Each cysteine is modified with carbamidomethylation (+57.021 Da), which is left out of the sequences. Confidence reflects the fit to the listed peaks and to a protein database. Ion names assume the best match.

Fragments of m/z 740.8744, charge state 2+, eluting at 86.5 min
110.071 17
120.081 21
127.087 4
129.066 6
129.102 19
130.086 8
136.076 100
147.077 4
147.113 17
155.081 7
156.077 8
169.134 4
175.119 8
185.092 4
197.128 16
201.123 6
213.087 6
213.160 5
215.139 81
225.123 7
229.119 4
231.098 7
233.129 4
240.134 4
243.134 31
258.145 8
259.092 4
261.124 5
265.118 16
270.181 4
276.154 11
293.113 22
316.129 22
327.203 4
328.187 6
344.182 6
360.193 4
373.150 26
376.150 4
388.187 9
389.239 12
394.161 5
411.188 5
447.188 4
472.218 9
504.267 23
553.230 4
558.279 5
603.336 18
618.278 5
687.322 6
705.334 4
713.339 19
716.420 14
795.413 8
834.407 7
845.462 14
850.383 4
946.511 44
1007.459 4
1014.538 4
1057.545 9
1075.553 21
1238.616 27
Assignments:
136.08: imm(Y)
215.14: a2
946.51: y8
243.13: b2
1238.62: y10
504.27: y4
293.11: int(YE)
1075.55: y9
129.10: y1-H2O
603.34: y5
147.11: y1
265.12: int(YE-CO)
716.42: y6
845.46: y7
389.24: y3
276.15: y2
1057.55: y9-H2O
388.19: b3-H2O
258.15: y2-H2O
130.09: y1-NH3
225.12: b2-H2O
231.10: int(ET)
328.19: int(LVD)
213.09: int(ET-H2O)
344.18: int(TEL)
201.12: int(DI-CO)
618.28: b5-H2O
394.16: int(YET)
213.16: int(LV)
376.15: int(YET-H2O)
229.12: int(DI)
Putative IDs:
1) EIYETELVDIEK, 99%
Elemental formula: C66H105N13O25
Precursor mass error: -0.1 ppm
Bonds covered: 10 of 11
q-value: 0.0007
Order not fixed by the main ion series: E1-I2

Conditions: The sample derives from Bos taurus. Conditions of this sample: material: rod outer segment membranes. Digestion protease: trypsin. Fragmentation by HCD; spectra measured on Orbitrap Exploris 480.